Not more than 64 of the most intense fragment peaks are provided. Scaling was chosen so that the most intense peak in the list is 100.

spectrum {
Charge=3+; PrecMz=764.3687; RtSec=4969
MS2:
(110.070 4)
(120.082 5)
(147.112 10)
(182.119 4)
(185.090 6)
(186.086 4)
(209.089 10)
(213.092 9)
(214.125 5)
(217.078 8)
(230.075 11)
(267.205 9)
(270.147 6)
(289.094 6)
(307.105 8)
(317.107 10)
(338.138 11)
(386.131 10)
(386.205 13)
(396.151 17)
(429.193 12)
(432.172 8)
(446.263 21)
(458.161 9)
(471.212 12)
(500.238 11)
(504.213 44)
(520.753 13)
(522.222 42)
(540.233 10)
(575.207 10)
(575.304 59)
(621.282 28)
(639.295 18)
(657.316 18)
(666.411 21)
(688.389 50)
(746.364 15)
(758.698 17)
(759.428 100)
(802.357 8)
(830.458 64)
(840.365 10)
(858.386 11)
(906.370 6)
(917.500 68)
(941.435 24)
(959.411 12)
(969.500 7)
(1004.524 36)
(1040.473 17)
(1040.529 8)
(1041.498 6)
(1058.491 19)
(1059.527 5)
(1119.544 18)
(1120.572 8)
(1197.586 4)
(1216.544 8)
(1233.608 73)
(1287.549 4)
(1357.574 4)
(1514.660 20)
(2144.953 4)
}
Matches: {"EPETTVNSTVNDSSAAIEDALK": 0.99}
Elemental formula: C94H155N25O41
Monoisotopic mass: 2290.0812 Da
Mass error: +1.3 ppm
Share of listed intensity explained: 62%
Backbone bonds with an ion: 12 of 21
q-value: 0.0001
Precursor neutral mass: 2290.084 Da
Residues the ladder does not order: E1-V6, N7-S8, T9-V10, D19-L21
Explained peaks: 759.428: y7 | 1233.608: y12 | 917.500: y9 | 830.458: y8 | 575.304: y5 | 688.389: y6 | 1004.524: y10 | 941.435: b9-H2O | 446.263: y4 | 1514.660: b15-H2O | 1058.491: b10 | 639.295: b6-H2O | 657.316: b6 | 1119.544: y11 | 1040.473: b10-H2O | 758.698: precursor-NH3^3 | 338.138: b3-H2O | 858.386: b8 | 209.089: b2-H2O | 147.112: y1 | 317.107: internal NDS | 540.233: b5-H2O | 840.365: b8-H2O | 1357.574: b13-NH3 | 2144.953: b21 | 1287.549: b12

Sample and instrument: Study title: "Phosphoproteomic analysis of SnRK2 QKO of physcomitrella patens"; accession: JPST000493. Phosphopeptide analysis by LC-MS/MS on a TripleTOF 5600; identification with Mascot and label-free quantification with Skyline. Experimental condition: organism: Physcomitrella patens. The digesting enzyme was trypsin. The mass spectrometer was TripleTOF 5600.